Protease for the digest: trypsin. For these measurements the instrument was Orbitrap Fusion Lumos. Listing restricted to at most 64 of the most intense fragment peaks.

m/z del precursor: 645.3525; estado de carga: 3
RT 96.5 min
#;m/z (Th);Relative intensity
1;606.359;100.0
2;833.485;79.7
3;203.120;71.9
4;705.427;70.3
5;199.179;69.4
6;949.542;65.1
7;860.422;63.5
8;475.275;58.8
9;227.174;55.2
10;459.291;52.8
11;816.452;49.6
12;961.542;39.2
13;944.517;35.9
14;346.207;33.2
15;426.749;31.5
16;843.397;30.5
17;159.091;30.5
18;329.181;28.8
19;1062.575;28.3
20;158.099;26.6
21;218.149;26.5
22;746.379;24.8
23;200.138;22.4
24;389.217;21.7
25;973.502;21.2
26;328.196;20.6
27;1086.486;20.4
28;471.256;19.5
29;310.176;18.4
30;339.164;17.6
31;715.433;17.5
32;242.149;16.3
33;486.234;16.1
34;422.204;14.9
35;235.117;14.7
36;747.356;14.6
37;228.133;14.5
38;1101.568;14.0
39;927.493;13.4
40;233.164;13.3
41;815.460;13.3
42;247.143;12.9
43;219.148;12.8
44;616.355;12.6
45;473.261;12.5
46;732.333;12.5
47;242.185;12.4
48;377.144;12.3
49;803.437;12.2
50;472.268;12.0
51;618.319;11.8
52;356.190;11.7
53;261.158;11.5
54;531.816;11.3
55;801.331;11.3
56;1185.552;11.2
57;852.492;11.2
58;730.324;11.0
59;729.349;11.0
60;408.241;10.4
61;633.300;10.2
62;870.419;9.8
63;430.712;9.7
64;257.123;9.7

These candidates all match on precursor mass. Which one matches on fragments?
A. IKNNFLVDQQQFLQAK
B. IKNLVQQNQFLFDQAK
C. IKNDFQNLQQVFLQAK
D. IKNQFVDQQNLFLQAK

The answer is IKNDFQNLQQVFLQAK, option C. Matched b and y ion counts: 6 for A, 3 for B, 15 for C and 9 for D.

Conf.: 0.99
Annotation: y2-H2O at 200.138 | y2 at 218.149 | VF-CO internal at 219.148 | NL internal at 228.133 | FL-CO internal at 233.164 | LQ internal at 242.149 | b2 at 242.185 | VF internal at 247.143 | QQ internal at 257.123 | FL internal at 261.158 | y3-H2O at 328.196 | y3-NH3 at 329.181 | y3 at 346.207 | QNL internal at 356.190 | NDF internal at 377.144 | FLQ internal at 389.217 | b7-NH3++ at 422.204 | b7++ at 430.712 | y4 at 459.291 | b4 at 471.256 | y5 at 606.359 | b5 at 618.319 | y6 at 705.427 | b6-NH3 at 729.349 | b6 at 746.379 | y7-NH3 at 816.452 | y7 at 833.485 | b7-NH3 at 843.397 | b7 at 860.422 | y8-NH3 at 944.517 | y8 at 961.542 | b8 at 973.502 | b9 at 1101.568